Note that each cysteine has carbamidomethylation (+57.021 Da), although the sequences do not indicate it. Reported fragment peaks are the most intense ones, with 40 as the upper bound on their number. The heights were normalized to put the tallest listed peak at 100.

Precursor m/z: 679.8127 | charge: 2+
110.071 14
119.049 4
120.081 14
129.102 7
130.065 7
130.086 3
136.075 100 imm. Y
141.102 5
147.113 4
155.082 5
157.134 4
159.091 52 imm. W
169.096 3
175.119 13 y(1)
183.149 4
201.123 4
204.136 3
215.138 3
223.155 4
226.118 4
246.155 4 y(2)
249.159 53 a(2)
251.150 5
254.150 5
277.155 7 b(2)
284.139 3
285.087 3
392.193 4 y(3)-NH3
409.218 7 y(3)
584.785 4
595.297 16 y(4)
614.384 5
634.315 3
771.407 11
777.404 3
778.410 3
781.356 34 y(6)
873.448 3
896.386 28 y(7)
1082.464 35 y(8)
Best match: YLWDGEWYAR, probability 99%
Modified residues: none
Calculated monoisotopic mass: 1357.6091 Da
Error: +1.3 ppm
Bonds covered: 7 of 9
Precursor neutral mass: 1357.611 Da
Specificity: one end was not made by the enzyme

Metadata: Proteolysis was carried out with trypsin. Source instrument: Q Exactive. Processing: isotope clusters collapsed and converted to charge 1; other peaks left as measured.